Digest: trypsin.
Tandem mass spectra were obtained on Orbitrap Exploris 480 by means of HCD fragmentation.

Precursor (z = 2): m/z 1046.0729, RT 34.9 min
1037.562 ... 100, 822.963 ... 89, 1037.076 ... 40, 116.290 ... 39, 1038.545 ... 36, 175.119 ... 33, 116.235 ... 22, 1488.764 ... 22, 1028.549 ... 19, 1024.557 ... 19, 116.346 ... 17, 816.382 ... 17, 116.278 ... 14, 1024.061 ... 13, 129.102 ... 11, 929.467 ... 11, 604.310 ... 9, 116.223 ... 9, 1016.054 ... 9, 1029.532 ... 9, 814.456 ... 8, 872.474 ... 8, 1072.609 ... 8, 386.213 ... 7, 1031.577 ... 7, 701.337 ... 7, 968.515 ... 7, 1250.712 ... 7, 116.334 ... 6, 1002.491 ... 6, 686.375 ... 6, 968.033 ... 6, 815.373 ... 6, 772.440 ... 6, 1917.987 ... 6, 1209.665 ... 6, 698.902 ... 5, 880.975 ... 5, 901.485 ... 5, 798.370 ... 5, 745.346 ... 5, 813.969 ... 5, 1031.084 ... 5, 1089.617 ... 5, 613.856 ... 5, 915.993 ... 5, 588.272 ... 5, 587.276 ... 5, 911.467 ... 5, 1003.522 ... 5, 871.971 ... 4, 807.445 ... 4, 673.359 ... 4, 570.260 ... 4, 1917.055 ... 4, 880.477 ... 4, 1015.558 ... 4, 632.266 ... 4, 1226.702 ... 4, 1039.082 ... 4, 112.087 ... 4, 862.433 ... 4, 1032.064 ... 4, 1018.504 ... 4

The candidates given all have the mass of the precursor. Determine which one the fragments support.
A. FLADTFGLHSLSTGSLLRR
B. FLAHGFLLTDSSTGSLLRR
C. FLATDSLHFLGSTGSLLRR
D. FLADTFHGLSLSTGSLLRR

Option A.

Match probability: 99%
Marked peaks: 1037.562 -> p-NH3++; 822.963 -> y15++; 1037.076 -> p-H2O++; 175.119 -> y1+; 814.456 -> y15-NH3++; 872.474 -> b17-H2O++ iso1; 1072.609 -> y10-NH3+; 1002.491 -> b9+; 772.440 -> y14++; 1209.665 -> y11-NH3+; 698.902 -> y13++; 880.975 -> b17++; 813.969 -> y15-H2O++; 1089.617 -> y10+; 613.856 -> y11++; 915.993 -> y17++; 871.971 -> b17-H2O++; 1917.055 -> b18+; 880.477 -> y16++; 1226.702 -> y11+; 112.087 -> R-NH3 immonium